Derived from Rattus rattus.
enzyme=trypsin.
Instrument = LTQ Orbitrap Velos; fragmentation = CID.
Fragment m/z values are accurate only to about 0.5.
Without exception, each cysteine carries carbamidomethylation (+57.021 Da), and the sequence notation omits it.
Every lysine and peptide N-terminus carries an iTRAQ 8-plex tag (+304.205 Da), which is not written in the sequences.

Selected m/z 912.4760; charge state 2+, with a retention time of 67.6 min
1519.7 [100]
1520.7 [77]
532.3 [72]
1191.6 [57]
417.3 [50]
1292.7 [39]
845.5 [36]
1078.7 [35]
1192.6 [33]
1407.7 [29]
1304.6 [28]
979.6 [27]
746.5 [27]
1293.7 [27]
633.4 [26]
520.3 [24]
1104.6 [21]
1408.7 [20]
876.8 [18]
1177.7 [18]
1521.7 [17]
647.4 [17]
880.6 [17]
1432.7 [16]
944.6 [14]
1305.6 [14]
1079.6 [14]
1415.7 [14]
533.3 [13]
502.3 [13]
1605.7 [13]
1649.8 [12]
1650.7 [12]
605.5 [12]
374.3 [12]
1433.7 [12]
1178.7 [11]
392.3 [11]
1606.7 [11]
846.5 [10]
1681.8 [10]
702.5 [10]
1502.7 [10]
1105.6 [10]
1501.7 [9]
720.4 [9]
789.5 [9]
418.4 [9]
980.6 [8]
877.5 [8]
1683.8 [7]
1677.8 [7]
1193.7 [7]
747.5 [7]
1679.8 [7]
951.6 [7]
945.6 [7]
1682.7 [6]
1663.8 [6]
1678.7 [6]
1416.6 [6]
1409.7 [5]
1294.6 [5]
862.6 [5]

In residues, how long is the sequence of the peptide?
Its length is 13 residues.

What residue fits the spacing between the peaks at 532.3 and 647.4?
That is a gap of 115.1, so it matches aspartate (D) (residue mass 115.0).

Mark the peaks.
392.3 (b1+), 417.3 (y3+), 418.4 (y3+ M+1), 502.3 (b2-H2O+), 520.3 (b2+), 532.3 (y4+), 533.3 (y4+ M+1), 605.5 (a3+), 633.4 (b3+), 647.4 (y5+), 702.5 (b4-H2O+), 720.4 (b4+), 746.5 (y6+), 747.5 (y6+ M+1), 845.5 (y7+), 846.5 (y7+ M+1), 862.6 (b5-H2O+), 880.6 (b5+), 944.6 (y8+), 945.6 (y8+ M+1), 951.6 (a6+), 979.6 (b6+), 980.6 (b6+ M+1), 1078.7 (b7+), 1079.6 (b7+ M+1), 1104.6 (y9+), 1105.6 (y9+ M+1), 1177.7 (b8+), 1178.7 (b8+ M+1), 1191.6 (y10+), 1192.6 (y10+ M+1), 1292.7 (b9+), 1293.7 (b9+ M+1), 1304.6 (y11+), 1305.6 (y11+ M+1), 1407.7 (b10+), 1408.7 (b10+ M+1), 1415.7 (y12-NH3+), 1416.6 (y12-NH3+ M+1), 1432.7 (y12+), 1433.7 (y12+ M+1), 1649.8 (b12+), 1650.7 (b12+ M+1)

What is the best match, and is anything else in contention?
SQLSCVVVDDIER, very high

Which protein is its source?
Vesicle-fusing ATPase (Nsf, Q9QUL6, Rattus norvegicus), residues 595 to 607.

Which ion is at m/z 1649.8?
The signal at m/z 1649.8 is annotated b12+: the first 12 residues (SQLSCVVVDDIE), charge 1+.